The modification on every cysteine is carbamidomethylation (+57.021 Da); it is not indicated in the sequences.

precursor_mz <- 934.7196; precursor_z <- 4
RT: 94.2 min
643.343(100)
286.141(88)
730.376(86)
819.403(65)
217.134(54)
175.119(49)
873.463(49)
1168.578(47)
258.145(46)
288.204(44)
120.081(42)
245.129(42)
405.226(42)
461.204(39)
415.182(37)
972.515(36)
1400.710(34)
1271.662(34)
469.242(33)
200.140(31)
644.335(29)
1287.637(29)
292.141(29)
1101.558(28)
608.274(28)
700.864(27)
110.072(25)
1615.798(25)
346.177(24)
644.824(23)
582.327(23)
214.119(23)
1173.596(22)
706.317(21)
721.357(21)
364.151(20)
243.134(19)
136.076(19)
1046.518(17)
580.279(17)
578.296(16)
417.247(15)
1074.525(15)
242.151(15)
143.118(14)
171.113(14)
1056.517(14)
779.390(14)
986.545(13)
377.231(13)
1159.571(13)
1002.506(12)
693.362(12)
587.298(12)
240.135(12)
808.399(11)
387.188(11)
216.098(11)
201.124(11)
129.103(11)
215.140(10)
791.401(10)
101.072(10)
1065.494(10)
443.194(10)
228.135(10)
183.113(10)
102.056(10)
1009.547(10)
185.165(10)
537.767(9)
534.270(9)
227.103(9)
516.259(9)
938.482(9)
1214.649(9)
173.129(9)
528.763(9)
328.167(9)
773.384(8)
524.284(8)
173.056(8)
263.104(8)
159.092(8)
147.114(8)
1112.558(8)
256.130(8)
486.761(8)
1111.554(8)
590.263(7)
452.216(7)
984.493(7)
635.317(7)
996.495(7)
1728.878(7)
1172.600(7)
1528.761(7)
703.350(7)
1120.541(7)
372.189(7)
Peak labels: imm. Q = 101.07, imm. E = 102.06, imm. H = 110.07, imm. F = 120.08, GI-CO internal = 143.12, GI internal = 171.11, b2 = 173.06, TV-CO internal = 173.13, y1 = 175.12, TV-H2O internal = 183.11, NI-CO internal = 200.14, TV internal = 201.12, VN internal = 214.12, IE-CO internal = 215.14, SQ internal = 216.10, PF-CO internal = 217.13, EP internal = 227.10, NI internal = 228.14, IE internal = 243.13, PF internal = 245.13, PGT internal = 256.13, a3 = 258.15, DF internal = 263.10, b3 = 286.14, y2 = 288.20, PGH internal = 292.14, PFT-H2O internal = 328.17, PFT internal = 346.18, FTD internal = 364.15, EK(+114.04) internal = 372.19, a4 = 387.19, PGHI internal = 405.23, b4 = 415.18, y3 = 417.25, PFTD internal = 461.20, PGTVN internal = 469.24, y7^2+ = 486.76, b11-H2O^2+ = 528.76, b11^2+ = 537.77, b12-H2O^2+ = 578.30, PGTVNI internal = 582.33, b12^2+ = 587.30, PFTDF internal = 608.27, b13-H2O^2+ = 635.32, y5 = 643.34, b14^2+ = 700.86, b7 = 706.32, PFTDFL internal = 721.36, y6 = 730.38, y19^3+ = 779.39, a8 = 791.40, y13^2+ = 808.40, b8 = 819.40, y15^2+ = 938.48, y7 = 972.52, y17^2+ = 1046.52, b11-H2O = 1056.52, b11 = 1074.53, y8 = 1101.56, b22-H2O^2+ = 1159.57, b22^2+ = 1168.58, b12 = 1173.60, y9 = 1214.65, y10 = 1271.66, b13 = 1287.64, b14 = 1400.71, y12 = 1528.76, y13 = 1615.80, y14 = 1728.88
Proposed sequence: DGIEPGHIPGTVNIPFTDFLSQEGLEK(+114.04)SPEEIR
Match confidence: 0.99
Modifications: a diglycine remnant of ubiquitin on K27; Molecular formula: C165H255N43O56; Theoretical neutral mass: 3734.8428 Da; Precursor error: +1.7 ppm; Intensity explained: 82%; Bonds covered: 24 of 32; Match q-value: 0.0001; Protein: 3-mercaptopyruvate sulfurtransferase (MPST, P25325); Organism: Homo sapiens; Observed mass: 3734.849 Da

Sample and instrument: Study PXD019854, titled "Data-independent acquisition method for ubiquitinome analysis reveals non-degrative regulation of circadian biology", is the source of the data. Sample species: Homo sapiens. Sample details: strain: U2OS; material: cells; treatment: MG132 (proteasome inhibitor); dose: 10 µM; time: 4 h; medium: DMEM with 10% fetal bovine serum; extract: diGly (K-ε-GG) antibody enrichment; fraction: pool P1. Protease: trypsin. The spectra come from Q Exactive, and fragmentation was by HCD.